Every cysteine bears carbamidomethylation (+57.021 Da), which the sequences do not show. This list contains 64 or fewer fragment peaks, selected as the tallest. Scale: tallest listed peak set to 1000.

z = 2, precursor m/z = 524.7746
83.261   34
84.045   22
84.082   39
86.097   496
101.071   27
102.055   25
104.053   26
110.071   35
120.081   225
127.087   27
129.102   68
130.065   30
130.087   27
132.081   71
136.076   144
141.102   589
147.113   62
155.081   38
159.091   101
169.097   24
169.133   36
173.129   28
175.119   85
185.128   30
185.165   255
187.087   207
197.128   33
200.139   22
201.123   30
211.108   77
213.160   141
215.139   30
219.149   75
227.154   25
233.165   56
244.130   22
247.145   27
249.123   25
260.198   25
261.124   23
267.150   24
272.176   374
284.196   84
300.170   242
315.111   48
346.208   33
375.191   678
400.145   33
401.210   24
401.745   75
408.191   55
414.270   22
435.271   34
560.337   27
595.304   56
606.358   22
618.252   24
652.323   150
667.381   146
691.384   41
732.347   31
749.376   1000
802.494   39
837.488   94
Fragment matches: y1 (175.119); y3 (435.271); y4 (595.304); y5 (652.323); y6 (749.376); y6++ (375.191); b2 (300.170); y6-NH3 (732.347); a2 (272.176); internal PG-CO (127.087); internal PG (155.081); internal PGC (315.111); imm(L/I) (86.097); imm(F) (120.081); imm(W) (159.091)
Best candidate: LWPGCLFR, secure
Formula: C50H73N13O10S
Mass error: +2.1 ppm
Backbone bonds with an ion: 5 of 7
Protein match: Cellulase (PSYICH_LOCUS15006, A0A9P0DB65)
Protein positions: 201-208
Residues whose order the peaks leave open: L1-W2, L6-F7

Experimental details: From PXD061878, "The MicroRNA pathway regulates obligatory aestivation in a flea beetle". The analysed material came from Psylliodes chrysocephalus. Experimental condition: material: whole body, adult females (pool of 4). The peptides come from proteins digested with trypsin. These are HCD spectra acquired on Q Exactive.